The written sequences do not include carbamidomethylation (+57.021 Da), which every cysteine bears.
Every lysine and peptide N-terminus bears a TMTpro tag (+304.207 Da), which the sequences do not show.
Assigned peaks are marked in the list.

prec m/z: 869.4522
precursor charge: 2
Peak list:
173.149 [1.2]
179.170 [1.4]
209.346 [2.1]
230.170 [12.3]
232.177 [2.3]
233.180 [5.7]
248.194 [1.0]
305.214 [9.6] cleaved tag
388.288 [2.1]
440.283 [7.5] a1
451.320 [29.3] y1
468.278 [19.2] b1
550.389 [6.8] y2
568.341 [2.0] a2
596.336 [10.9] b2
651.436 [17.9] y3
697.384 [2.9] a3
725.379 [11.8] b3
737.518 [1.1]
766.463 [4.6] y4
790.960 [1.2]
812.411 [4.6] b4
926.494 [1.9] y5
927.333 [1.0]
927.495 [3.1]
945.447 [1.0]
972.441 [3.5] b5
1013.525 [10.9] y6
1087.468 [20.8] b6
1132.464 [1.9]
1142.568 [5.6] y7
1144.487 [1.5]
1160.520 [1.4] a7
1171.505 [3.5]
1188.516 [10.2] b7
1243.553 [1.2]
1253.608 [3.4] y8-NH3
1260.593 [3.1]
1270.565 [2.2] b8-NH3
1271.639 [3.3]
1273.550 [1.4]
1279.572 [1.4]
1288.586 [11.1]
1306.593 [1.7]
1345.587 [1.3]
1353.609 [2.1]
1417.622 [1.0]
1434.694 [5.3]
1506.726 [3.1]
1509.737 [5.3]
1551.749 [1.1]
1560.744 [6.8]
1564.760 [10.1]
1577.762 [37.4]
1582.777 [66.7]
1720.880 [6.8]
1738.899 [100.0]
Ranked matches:
  YQESCDTVK (prob. 99%)
Mods: only the fixed ones
Elemental formula: C62[13C]14H122N14[15N]4O25S
Mass error: -0.1 ppm
Bond coverage: 8 of 8
Taxon: Python bivittatus
Observed mass: 1736.890 Da

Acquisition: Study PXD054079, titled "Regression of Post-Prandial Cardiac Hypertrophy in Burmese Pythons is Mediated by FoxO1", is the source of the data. The sample analysed here came from Python bivittatus. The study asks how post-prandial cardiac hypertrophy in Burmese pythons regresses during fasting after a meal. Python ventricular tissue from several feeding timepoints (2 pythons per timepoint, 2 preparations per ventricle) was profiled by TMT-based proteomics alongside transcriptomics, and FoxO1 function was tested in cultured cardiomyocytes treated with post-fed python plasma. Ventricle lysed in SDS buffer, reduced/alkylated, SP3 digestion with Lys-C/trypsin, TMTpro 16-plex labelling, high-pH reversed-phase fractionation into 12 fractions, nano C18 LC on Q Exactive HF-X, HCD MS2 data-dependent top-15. Sample details: material: heart ventricle tissue; mixed: pooled feeding timepoints (TMT multiplex). Proteins were subjected to digestion with trypsin. Which instrument? Q Exactive HF-X. Multiply charged fragments may be listed at their singly charged m/z, since the data were charge-deconvoluted.